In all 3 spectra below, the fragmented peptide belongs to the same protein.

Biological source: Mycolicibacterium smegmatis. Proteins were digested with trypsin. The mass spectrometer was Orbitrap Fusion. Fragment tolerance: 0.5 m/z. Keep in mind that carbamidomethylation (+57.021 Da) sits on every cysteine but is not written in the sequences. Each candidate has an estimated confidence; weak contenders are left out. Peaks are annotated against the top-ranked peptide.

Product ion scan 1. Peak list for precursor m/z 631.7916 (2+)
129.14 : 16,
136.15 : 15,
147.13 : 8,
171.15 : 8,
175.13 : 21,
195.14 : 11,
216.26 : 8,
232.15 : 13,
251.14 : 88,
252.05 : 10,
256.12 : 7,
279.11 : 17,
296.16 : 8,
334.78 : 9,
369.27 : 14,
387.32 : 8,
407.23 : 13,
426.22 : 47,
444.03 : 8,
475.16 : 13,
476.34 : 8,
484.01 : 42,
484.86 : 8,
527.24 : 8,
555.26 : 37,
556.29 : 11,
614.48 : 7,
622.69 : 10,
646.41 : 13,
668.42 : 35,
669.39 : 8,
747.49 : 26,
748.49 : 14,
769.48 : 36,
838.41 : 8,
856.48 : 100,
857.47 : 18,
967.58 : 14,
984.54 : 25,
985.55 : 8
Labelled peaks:
y1 +R 175.13
y2 +G 232.15
y3 +H 369.27
y4 +G 426.22
y5 +E 555.26
y6 +L 668.42
y6 2+ 334.78
y7 +T 769.48
y8 +S 856.48
y9 +Q 984.54
b2 +DY 279.11
b3 +Q 407.23
y8-H2O 838.41
y9-NH3 967.58
y9-H2O 2+ 484.01
a2 251.14
precursor-H2O 2+ 622.69
imm Y 136.15
y5 iso1 556.29
y6 iso1 669.39
y8 iso1 857.47
y9 iso1 985.55
ID: DYQSTLEGHGR (confidence 0.99)

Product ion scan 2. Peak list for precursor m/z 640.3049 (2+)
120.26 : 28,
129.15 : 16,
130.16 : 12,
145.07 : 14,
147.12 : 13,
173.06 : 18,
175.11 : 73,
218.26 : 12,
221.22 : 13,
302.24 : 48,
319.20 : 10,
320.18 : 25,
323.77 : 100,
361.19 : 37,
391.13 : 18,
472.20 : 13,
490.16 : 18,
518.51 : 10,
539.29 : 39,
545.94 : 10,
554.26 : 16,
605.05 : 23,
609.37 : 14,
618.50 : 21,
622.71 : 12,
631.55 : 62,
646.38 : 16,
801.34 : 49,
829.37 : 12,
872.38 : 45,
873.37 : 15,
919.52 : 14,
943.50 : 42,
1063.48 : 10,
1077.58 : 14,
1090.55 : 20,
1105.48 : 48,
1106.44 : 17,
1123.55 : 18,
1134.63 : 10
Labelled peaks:
y1 +R 175.11
y3 +GE 361.19
y4 +E 490.16
y5 +R 646.38
y10 2+ 554.26
y11 2+ +T 605.05
b2 +AT 173.06
b3 +F 320.18
b4 +A 391.13
b9 919.52
b11 +GE 1105.48
y4-H2O 472.20
y7-NH3 801.34
y8-NH3 872.38
y10-NH3 1090.55
b3-H2O 302.24
a2 145.07
precursor-H2O 2+ 631.55
y8-NH3 iso1 873.37
b11 iso1 1106.44
ID: ATFAAGDREGER (confidence 0.99)

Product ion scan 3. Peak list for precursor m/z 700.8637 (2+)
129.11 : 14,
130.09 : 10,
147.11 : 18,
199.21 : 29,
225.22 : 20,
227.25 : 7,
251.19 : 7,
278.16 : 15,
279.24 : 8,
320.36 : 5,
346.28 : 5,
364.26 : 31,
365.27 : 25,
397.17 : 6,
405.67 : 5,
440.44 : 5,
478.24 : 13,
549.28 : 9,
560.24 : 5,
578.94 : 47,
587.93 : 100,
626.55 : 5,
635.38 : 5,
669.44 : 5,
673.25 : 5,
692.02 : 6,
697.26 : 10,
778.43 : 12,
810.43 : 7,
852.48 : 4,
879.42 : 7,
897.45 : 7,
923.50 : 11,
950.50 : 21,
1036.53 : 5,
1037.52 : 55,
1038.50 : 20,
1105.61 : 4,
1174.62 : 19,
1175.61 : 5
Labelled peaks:
y1 +K 147.11
y2 +M 278.16
y4 +LS 478.24
y5 +A 549.28
y7 +TQ 778.43
y9 +GD 950.50
y10 +S 1037.52
y11 +H 1174.62
y11 2+ 587.93
b2 +II 227.25
b3 +H 364.26
b8 852.48
b9 +A 923.50
b10 +L 1036.53
y1-H2O 129.11
y11-H2O 2+ 578.94
y12-H2O 2+ 635.38
b3-H2O 346.28
b11-H2O 1105.61
a2 199.21
precursor-H2O 2+ 692.02
y10 iso1 1038.50
y11 iso1 1175.61
ID: IIHSGDTQALSMK (confidence 0.99)

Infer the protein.
Uncharacterized protein (MSMEI_0076, I7FCE3).

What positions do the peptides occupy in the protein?
ATFAAGDREGER (55-66), IIHSGDTQALSMK (142-154), DYQSTLEGHGR (162-172).

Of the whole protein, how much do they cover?
Coverage: 36 of 520 residues, 7%.